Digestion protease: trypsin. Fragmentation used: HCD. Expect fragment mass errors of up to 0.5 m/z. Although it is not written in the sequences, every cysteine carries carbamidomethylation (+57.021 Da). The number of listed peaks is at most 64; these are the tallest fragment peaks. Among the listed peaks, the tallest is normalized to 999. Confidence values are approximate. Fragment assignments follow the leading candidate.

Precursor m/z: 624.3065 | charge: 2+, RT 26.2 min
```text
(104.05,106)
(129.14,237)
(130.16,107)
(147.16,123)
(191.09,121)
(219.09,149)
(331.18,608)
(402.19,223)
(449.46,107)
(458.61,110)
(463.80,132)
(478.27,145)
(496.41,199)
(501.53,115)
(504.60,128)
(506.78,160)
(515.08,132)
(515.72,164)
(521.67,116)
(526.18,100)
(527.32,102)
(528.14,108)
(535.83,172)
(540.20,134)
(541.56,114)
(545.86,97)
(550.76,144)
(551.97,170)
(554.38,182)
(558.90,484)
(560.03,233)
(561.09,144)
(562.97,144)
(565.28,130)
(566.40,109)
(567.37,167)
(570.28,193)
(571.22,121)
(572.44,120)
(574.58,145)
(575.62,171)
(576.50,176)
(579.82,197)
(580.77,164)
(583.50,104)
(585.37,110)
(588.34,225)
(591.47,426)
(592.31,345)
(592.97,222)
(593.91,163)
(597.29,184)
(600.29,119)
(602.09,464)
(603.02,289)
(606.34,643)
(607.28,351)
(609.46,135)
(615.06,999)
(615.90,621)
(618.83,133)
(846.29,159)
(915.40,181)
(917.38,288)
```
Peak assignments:
147.16 → y1
331.18 → y3
402.19 → y4
915.40 → y9
558.90 → y11^2
219.09 → b2
846.29 → b8
917.38 → b9
129.14 → y1-18
602.09 → b6-17
191.09 → a2
615.06 → parent-18^2
Ranking: {"MSNGNDKVAPSK": "99%"}
PTMs: none
Theoretical neutral mass: 1246.5976 Da
Share of listed intensity explained: 30%
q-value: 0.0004
Residues the ladder does not order: G4-V8, P10-S11